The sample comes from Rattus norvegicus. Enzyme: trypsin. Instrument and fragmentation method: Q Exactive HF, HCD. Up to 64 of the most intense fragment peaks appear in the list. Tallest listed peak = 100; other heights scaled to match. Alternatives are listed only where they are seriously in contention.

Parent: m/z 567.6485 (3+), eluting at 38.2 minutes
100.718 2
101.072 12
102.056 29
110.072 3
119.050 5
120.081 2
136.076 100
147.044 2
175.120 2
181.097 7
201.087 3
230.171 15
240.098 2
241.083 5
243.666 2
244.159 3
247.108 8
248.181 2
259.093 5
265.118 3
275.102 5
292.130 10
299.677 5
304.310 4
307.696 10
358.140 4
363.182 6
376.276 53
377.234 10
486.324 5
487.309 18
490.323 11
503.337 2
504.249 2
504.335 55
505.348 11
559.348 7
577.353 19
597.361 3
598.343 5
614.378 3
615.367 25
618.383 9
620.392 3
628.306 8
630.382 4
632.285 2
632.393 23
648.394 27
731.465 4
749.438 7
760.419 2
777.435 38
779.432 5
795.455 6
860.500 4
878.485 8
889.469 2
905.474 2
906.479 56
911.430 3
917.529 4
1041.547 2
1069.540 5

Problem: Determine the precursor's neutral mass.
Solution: 1699.924 Da, i.e. (m/z − 1.00728) × 3.

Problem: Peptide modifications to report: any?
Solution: Yes, it has a TMT 6/10/11-plex tag on the N-terminus and a TMT 6/10/11-plex tag on K10.

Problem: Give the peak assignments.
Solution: 101.072 is Q immonium | 102.056 is E immonium | 120.081 is F immonium | 136.076 is Y immonium | 201.087 is internal AE | 230.171 is cleaved tag | 241.083 is internal EE-18 | 244.159 is y2-17^2 | 259.093 is internal EE | 292.130 is internal YQ | 376.276 is y1 | 377.234 is b1 | 486.324 is y2-18 | 487.309 is y2-17 | 490.323 is b2 | 504.335 is y2 | 559.348 is b3-18 | 577.353 is b3 | 615.367 is y3-17 | 630.382 is b4-18 | 632.393 is y3 | 648.394 is b4 | 749.438 is a5 | 777.435 is b5 | 795.455 is y4 | 878.485 is a6 | 906.479 is b6 | 1041.547 is a7 | 1069.540 is b7

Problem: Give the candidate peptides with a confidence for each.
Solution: [TMT6plex]-FLSAEEYQQK[TMT6plex]
Confidence: 0.99

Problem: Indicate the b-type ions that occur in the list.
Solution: b1, b2, b3, b4, b5, b6 and b7.

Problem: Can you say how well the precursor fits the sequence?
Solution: +2.9 ppm, based on a calculated m/z of 567.6468.